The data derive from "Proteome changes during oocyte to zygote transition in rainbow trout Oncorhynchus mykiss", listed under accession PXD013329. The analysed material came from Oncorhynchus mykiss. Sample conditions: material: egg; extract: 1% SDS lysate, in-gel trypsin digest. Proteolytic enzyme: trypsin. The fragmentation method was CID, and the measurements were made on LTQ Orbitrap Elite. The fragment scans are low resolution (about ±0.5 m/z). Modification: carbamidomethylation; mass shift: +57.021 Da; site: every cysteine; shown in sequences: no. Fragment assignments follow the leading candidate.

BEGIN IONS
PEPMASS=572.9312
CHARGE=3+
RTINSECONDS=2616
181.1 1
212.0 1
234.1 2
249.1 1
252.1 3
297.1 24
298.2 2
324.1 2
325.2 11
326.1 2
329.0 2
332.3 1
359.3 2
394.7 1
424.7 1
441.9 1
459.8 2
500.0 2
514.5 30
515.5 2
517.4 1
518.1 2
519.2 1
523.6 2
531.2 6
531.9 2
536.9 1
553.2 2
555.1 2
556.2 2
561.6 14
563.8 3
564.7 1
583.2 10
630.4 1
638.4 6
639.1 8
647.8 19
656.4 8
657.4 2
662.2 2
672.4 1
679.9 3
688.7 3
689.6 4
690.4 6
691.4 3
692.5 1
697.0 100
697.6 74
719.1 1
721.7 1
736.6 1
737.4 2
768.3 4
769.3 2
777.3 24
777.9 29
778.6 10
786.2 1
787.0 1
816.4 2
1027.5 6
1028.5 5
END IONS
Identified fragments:
ion	m/z
y(6)+	656.4
y(7)+	816.4
y(9)++	514.5
y(10)++	583.2
y(11)++	647.8
y(12)++	697.0
b(2)+	324.1
b(8)++	531.2
b(11)++	679.9
y(6)-H2O+	638.4
y(6)+ iso1	657.4
Proposed peptide: YCVEHPN[Deamidated]CPAELVK
Confidence: 0.75